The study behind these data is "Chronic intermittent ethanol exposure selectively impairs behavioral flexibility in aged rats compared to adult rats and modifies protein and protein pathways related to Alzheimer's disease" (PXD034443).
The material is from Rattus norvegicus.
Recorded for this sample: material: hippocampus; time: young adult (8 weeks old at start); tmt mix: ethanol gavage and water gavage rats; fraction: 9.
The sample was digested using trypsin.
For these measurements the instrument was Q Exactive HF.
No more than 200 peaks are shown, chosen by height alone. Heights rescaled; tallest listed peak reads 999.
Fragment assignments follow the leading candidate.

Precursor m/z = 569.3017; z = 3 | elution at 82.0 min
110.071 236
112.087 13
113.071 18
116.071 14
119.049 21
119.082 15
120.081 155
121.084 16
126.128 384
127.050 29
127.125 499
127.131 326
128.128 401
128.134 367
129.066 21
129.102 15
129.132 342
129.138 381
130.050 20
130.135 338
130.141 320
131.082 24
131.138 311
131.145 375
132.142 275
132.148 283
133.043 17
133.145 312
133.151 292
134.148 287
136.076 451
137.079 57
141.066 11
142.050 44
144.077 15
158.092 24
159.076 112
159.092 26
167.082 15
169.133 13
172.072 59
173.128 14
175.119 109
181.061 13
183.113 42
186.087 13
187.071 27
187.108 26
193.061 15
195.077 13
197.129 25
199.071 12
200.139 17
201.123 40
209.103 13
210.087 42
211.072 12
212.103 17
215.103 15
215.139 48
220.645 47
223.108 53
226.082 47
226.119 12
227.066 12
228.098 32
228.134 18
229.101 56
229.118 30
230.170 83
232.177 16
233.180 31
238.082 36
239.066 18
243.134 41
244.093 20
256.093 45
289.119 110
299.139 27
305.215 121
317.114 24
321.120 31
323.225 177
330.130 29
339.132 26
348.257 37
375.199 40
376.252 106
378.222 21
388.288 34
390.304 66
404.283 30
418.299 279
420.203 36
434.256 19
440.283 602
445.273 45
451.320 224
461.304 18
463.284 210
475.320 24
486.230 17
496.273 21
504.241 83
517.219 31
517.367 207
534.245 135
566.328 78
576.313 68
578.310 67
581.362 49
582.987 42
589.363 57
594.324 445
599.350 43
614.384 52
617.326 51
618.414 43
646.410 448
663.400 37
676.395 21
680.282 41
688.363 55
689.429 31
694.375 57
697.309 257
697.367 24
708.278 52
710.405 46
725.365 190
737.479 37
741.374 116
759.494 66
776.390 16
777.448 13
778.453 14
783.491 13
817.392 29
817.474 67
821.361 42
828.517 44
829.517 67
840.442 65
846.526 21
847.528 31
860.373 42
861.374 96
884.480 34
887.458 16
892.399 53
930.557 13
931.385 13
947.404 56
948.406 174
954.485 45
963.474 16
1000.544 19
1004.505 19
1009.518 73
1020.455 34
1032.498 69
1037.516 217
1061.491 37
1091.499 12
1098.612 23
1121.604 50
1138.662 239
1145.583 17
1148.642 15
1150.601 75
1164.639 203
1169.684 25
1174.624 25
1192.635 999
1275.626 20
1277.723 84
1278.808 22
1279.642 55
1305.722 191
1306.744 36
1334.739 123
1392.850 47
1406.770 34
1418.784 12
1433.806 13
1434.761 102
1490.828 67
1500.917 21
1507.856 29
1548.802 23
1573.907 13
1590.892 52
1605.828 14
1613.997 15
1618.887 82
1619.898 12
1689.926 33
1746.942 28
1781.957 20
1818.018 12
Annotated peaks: [(175.119, "y1"), (420.203, "y3"), (534.245, "y4"), (697.309, "y5"), (860.373, "y6"), (947.404, "y7"), (418.299, "b1"), (517.367, "b2"), (646.410, "b3"), (759.494, "b4"), (846.526, "b5"), (158.092, "y1-NH3"), (517.219, "y4-NH3"), (680.282, "y5-NH3"), (828.517, "b5-H2O"), (390.304, "a1"), (618.414, "a3"), (112.087, "imm(R-NH3)"), (136.076, "imm(Y)"), (305.215, "intact tag"), (126.128, "reporter ion"), (127.125, "reporter ion"), (127.131, "reporter ion"), (128.128, "reporter ion"), (128.134, "reporter ion"), (129.132, "reporter ion"), (129.138, "reporter ion"), (130.135, "reporter ion"), (130.141, "reporter ion"), (131.138, "reporter ion"), (131.145, "reporter ion"), (132.142, "reporter ion"), (132.148, "reporter ion"), (133.145, "reporter ion"), (133.151, "reporter ion"), (134.148, "reporter ion"), (137.079, "imm(Y) iso1")]
Interpretation: [TMTpro]-IVEISYYNMNR (99%)
Elemental formula: C70[13C]7H121N17[15N]2O22S | Calculated mass: 1704.8830 Da | Error: +0.2 ppm | Share of listed intensity explained: 46% | Cleavages seen: 9 of 10 | From protein: Brefeldin A-inhibited guanine nucleotide-exchange protein 2 (Arfgef2, Q7TSU1)